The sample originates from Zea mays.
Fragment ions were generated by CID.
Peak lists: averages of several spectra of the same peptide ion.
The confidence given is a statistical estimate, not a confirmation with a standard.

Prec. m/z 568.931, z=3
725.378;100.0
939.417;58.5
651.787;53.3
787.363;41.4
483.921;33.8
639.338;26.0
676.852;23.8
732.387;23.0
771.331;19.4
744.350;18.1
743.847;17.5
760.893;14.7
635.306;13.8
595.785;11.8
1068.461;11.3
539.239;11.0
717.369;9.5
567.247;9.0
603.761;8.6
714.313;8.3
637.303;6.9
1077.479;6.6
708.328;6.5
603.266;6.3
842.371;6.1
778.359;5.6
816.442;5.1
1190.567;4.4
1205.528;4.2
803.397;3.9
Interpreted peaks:
ion	m/z
y4	567.247
y5	714.313
y6	771.331
y7	842.371
y8	939.417
y9	1068.461
y10	1205.528
y10^2	603.266
y11^2	651.787
y13^2	743.847
y14^2	787.363
b6	637.303
b13^2	708.328
y14-H2O^2	778.359
y10^2 M+1	603.761
y13^2 M+1	744.350
Sequence: MSALPHEPAGFYNDR
Confidence: 99%
Modifications: none
Chemical formula: C75H109N21O23S
Calculated monoisotopic mass: 1703.7726 Da
Explained intensity: 49%
Bond coverage: 11 of 14
Residues the ladder does not order: A3-L4, Y12-N13, D14-R15